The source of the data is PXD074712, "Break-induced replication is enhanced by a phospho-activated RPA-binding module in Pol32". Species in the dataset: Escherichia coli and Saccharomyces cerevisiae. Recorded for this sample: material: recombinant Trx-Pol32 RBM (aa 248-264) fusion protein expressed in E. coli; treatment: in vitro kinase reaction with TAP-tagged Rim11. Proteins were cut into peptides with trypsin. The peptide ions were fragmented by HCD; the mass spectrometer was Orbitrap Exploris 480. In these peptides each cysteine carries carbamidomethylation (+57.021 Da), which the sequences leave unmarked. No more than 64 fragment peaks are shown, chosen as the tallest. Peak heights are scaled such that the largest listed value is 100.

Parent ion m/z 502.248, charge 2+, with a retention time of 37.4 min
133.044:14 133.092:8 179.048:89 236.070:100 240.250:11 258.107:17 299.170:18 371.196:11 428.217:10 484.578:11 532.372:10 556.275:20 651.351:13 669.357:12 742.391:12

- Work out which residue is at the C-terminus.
  C, that is, cysteine.

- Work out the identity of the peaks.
  179.05 y1, 236.07 y2, 258.11 b2, 371.20 b3, 428.22 b4, 556.28 b5, 669.36 b6, 651.35 b6-H2O, 299.17 int IGQ, 133.04 C(cam) immonium

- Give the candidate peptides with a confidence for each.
  QEIGQIVGC
Est. probability: 99%

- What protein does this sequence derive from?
  cAMP-activated global transcriptional regulator CRP (crp, P0ACK0, Escherichia coli), residues 171 to 179.

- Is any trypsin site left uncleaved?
  It has none.

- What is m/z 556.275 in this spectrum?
  The annotation at m/z 556.275 is b5, which stands for the first 5 residues (QEIGQ), charge 1+.

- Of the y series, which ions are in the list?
  y1 and y2.